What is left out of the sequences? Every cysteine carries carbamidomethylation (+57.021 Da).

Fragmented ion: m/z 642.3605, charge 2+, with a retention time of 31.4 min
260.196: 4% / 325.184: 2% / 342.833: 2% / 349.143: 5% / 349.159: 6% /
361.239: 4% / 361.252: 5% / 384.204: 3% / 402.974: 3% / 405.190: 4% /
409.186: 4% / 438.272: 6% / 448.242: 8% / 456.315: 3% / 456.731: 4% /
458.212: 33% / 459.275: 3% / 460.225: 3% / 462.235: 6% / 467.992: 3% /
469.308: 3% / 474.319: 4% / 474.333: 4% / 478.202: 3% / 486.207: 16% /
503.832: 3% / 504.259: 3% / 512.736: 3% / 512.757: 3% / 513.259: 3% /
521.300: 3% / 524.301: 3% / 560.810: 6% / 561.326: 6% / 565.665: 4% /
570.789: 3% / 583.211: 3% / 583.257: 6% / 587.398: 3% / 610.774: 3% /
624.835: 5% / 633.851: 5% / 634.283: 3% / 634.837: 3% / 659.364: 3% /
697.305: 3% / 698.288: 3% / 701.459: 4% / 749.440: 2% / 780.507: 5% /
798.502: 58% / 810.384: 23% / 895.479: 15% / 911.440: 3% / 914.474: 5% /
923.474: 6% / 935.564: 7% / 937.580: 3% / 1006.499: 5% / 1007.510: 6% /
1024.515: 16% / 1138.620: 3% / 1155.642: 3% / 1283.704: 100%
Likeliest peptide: YGQHPNIITLK (confidence 99%)
Monoisotopic mass: 1282.7034 Da
Share of listed intensity explained: 75%
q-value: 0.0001
Neutral mass: 1282.706 Da
Order not shown by the fragments: Y1-Q3, L10-K11
Assignments:
- prec, 1283.704
- y7, 798.502
- a4, 458.212
- b7, 810.384
- b4, 486.207
- b9, 1024.515
- a8, 895.479
- y8, 935.564
- b9-NH3, 1007.510
- b8, 923.474
- int(PNII), 438.272
- b5, 583.257
- b6++, 349.159
- b8++, 462.235
- b9-H2O, 1006.499
- b3, 349.143
- y7-H2O, 780.507
- prec-NH3++, 633.851
- y4, 474.333
- y2, 260.196
- y3, 361.239
- y6, 701.459
- y8-H2O++, 459.275
- b9++ M+1, 513.259
- y4-H2O, 456.315
- b6, 697.305
- b9-NH3++, 504.259
- b9++, 512.757
- y5, 587.398
- int(PNI), 325.184

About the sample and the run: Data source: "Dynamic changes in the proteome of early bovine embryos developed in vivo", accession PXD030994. Taxonomy: Bos taurus. Experimental condition: strain: Holstein (donor dams); material: pooled embryos; setting: developed in vivo; time: blastocyst. Cleavage enzyme: trypsin. The instrument was timsTOF Pro.